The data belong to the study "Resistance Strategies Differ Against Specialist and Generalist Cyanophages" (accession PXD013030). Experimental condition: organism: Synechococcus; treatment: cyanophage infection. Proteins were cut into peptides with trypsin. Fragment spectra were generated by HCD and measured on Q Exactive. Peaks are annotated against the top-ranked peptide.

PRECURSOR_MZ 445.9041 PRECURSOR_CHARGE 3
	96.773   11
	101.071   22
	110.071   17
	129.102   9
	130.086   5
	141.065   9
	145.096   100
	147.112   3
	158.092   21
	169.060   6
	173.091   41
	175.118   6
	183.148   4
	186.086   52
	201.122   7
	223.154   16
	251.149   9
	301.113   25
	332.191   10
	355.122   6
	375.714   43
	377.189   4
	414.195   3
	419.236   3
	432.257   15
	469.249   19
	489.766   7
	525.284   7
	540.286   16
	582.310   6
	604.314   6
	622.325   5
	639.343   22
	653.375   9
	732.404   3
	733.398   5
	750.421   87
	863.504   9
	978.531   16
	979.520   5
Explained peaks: imm. Q = 101.071; imm. H = 110.071; y1-H2O = 129.102; y1-NH3 = 130.086; a2 = 145.096; y1 = 147.112; internal AN-CO = 158.092; b2 = 173.091; internal AN = 186.086; internal NAD = 301.113; y3 = 332.191; y7²⁺ = 375.714; internal NADL = 414.195; internal PLAH = 419.236; y8²⁺ = 432.257; y4 = 469.249; y9²⁺ = 489.766; y10²⁺ = 525.284; y5 = 540.286; y11²⁺ = 582.310; internal PLAHGQ = 604.314; y6 = 653.375; y7-NH3 = 733.398; y7 = 750.421; y8 = 863.504; y9 = 978.531
ID: TANADLPLAHGQK [confident, 99%]
Calculated mass: 1334.6943 Da | Error: -2.8 ppm | Backbone bonds with an ion: 10 of 12